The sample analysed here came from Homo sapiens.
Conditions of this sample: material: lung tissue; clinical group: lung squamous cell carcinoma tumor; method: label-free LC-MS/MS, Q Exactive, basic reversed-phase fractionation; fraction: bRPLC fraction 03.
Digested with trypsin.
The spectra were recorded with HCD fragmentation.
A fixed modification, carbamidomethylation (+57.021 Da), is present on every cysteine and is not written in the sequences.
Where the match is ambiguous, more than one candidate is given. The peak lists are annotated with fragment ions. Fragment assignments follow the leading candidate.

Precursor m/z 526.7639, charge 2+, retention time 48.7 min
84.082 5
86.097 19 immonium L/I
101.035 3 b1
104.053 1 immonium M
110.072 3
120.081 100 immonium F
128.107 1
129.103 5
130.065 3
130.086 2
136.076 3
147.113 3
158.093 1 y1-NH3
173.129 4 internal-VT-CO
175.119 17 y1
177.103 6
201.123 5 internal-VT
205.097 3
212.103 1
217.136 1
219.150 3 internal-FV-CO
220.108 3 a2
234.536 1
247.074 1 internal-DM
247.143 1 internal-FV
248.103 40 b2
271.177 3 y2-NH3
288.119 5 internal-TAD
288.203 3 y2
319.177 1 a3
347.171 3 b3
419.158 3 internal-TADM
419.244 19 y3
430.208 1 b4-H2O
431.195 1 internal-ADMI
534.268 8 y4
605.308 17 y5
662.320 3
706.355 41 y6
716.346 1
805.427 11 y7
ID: (carb)-GFVTADMIR - 99%
Chemical formula: C45H73N13O14S | Theoretical neutral mass: 1051.5121 Da | Precursor mass error: +1.1 ppm | Share of listed intensity explained: 88% | Bonds covered: 8 of 8 | Organism: Homo sapiens | Order taken from the database: none